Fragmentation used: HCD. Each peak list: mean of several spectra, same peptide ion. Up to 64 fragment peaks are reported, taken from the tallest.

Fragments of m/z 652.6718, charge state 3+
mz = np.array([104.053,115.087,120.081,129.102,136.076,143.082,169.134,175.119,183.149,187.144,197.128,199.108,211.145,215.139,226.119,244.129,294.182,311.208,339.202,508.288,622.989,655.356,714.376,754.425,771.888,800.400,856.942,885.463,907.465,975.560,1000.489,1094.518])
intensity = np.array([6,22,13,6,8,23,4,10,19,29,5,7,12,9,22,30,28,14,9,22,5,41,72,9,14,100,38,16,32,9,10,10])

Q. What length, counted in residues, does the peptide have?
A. Number of residues: 18.

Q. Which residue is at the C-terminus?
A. Arginine (R)

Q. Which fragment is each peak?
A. 104.053: imm. M | 115.087: a2+ | 120.081: imm. F | 136.076: imm. Y | 143.082: b2+ | 175.119: y1+ | 187.144: TL-CO internal | 197.128: TL-H2O internal | 215.139: TL internal | 226.119: b3-H2O+ | 244.129: b3+ | 339.202: b4-H2O+ | 508.288: y4+ | 655.356: y5+ | 714.376: y12++ | 754.425: y6+ | 771.888: y13++ | 800.400: y14++ | 856.942: y15++ | 885.463: y7+ | 907.465: y16++ | 1000.489: y8+

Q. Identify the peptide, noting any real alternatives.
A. AATLGDARTVDMVFGLYR (confidence 99%)

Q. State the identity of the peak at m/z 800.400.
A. m/z 800.400: y14++, the last 14 residues (GDARTVDMVFGLYR), charge 2+.

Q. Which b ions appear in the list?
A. b2 and b3.

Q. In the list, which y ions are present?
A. y1, y4, y5, y6, y7, y8, y12, y13, y14, y15 and y16.